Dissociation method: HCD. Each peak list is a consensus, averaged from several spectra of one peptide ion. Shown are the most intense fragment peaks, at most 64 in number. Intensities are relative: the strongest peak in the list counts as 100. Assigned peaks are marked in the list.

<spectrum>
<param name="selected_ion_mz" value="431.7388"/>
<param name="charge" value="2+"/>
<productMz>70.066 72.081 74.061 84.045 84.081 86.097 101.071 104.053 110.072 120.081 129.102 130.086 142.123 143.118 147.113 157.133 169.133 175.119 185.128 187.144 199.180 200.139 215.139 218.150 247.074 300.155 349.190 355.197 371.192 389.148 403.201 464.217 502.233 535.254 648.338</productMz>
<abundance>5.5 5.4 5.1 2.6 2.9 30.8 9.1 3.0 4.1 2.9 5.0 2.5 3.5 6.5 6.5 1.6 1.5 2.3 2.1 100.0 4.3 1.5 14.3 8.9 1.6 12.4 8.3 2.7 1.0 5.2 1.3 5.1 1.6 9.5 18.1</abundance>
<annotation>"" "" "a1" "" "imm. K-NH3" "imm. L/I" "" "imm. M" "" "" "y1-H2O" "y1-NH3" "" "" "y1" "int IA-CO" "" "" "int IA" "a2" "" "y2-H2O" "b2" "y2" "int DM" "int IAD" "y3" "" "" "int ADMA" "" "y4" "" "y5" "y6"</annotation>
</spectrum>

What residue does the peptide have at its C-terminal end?
K, lysine.

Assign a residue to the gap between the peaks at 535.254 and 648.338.
Peak-to-peak difference 113.084; matches leucine or isoleucine (L/I), residue mass 113.084.

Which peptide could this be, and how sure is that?
TIIADMAK - 0.99